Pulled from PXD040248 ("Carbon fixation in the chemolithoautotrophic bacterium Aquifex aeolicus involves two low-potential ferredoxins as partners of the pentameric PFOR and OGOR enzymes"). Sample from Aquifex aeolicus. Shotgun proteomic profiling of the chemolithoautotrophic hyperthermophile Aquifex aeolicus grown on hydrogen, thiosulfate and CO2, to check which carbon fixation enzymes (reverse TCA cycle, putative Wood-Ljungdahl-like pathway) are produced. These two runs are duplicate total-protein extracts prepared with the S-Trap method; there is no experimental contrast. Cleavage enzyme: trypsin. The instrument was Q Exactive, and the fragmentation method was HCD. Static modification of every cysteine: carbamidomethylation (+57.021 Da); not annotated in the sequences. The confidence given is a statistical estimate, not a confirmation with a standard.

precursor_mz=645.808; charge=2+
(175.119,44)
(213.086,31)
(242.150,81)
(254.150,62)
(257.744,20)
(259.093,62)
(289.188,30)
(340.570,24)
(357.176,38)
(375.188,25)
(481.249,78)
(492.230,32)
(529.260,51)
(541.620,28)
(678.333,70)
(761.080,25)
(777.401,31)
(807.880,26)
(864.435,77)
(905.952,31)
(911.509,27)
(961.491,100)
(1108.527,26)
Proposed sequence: EEAPSVSVSEEK - 99%
Mods: none | Calculated mass: 1289.5987 Da | Share of listed intensity explained: 44% | Bonds covered: 6 of 11 | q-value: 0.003 | Protein match: Biotin carboxylase (accC1, O67580) | Organism: Aquifex aeolicus | Cleavage: one end was not made by the enzyme
Peak assignments: y9 (961.491), y9 2+ (481.249), y8 (864.435), y6 (678.333), b2 (259.093), y4 (492.230), y7 (777.401)